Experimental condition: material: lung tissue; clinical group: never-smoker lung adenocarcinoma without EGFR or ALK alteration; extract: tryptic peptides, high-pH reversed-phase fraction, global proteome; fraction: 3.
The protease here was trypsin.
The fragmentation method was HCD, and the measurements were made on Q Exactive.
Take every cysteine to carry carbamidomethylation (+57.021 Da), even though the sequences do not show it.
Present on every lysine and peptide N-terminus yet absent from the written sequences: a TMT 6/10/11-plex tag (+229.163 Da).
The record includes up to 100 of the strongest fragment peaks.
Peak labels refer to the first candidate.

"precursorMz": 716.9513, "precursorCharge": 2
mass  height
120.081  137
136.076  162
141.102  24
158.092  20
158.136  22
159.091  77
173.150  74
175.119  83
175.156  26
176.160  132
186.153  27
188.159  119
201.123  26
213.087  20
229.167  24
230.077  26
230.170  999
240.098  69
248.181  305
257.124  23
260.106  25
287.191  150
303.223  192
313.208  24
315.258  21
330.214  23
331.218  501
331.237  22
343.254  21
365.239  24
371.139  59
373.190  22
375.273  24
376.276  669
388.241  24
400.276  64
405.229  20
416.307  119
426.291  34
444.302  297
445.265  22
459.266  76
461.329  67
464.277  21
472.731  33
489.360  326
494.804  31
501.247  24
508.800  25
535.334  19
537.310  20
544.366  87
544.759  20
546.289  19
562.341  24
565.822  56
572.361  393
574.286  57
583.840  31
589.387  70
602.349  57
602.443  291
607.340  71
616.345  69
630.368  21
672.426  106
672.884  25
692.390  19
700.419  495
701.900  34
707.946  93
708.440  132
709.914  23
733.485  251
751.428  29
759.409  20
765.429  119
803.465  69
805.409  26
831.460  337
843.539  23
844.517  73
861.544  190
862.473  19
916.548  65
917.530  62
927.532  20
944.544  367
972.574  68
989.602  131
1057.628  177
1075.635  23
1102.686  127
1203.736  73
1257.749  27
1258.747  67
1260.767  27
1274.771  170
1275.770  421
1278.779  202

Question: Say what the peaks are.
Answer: {"y1 +K": 376.276, "y2 +L": 489.360, "y3 +L": 602.443, "y4 +M": 733.485, "y5 +Q": 861.544, "y6 +Q": 989.602, "y7 +L": 1102.686, "b1 +T": 331.218, "b2 +L": 444.302, "b3 +Q": 572.361, "b4 +Q": 700.419, "b5 +M": 831.460, "b6 +L": 944.544, "b7 +L": 1057.628, "y5-NH3": 844.517, "y6-NH3": 972.574, "b2-H2O": 426.291, "a1": 303.223, "a2": 416.307, "a3": 544.366, "a4": 672.426, "a5": 803.465, "a6": 916.548, "precursor-H2O²⁺": 707.946, "precursor-NH3²⁺": 708.440, "int. QQ": 257.124, "int. QM": 260.106, "int. QML": 373.190, "int. LQQM": 501.247, "cleaved tag": 230.170}

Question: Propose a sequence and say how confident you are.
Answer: TLQQMLLK
Reliability: 0.99